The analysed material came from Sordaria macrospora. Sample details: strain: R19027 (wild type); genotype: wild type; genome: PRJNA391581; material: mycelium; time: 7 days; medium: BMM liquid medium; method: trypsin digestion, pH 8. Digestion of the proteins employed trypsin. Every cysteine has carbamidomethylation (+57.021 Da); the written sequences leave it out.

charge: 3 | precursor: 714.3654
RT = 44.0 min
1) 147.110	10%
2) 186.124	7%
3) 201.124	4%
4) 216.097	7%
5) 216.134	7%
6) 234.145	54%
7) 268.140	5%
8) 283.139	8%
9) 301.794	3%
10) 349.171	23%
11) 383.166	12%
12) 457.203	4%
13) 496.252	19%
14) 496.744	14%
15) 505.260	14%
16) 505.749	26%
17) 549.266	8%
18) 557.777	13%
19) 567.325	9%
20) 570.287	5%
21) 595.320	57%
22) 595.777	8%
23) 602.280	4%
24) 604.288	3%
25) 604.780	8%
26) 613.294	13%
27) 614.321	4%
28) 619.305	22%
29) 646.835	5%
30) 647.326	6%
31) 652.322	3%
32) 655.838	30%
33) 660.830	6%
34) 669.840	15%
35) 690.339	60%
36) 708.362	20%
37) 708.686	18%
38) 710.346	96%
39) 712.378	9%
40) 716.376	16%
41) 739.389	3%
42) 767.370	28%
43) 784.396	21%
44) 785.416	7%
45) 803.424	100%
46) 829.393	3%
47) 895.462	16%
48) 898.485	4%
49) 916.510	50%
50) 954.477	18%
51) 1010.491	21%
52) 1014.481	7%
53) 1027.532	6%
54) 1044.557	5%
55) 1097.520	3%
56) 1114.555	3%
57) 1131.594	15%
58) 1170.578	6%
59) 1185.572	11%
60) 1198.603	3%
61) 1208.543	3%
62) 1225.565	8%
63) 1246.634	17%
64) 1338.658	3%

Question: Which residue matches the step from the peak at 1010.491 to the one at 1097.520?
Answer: The separation is 87.029, consistent with serine (S) at residue mass 87.032.

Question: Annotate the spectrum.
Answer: 147.11 y1; 234.15 y2; 349.17 y3; 505.26 y5; 619.31 y6; 690.34 y7; 803.42 y8; 916.51 y9; 1044.56 y10; 1131.59 y11; 1246.63 y12; 716.38 y14++; 268.14 b2; 383.17 b3; 496.25 b4; 595.32 b5; 710.35 b6; 767.37 b7; 895.46 b8; 1010.49 b9; 505.75 b9++; 1097.52 b10; 549.27 b10++; 613.29 b11++; 1338.66 b12; 669.84 b12++; 954.48 b18++; 216.13 y2-H2O; 602.28 y6-NH3; 785.42 y8-H2O; 1027.53 y10-NH3; 496.74 b9-H2O++; 1208.54 b11-NH3; 604.29 b11-H2O++; 604.78 b11-NH3++; 660.83 b12-H2O++; 567.33 a5; 708.36 parent-H2O+++; 708.69 parent-NH3+++; 186.12 internal GK; 216.10 internal SQ

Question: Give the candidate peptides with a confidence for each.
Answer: [Gln->pyro-Glu]-QRDIVDGKDSQILANGVDSK, 99%

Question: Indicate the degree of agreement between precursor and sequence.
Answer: Against the calculated m/z of 714.3660, the error is -0.8 ppm.

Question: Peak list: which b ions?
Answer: b2, b3, b4, b5, b6, b7, b8, b9, b10, b11, b12 and b18.

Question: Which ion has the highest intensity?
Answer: The peak at m/z 803.424 comes from y8, that is, the last 8 residues (LANGVDSK), charge 1+.

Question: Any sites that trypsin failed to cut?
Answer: 2 found, after R2 and K8.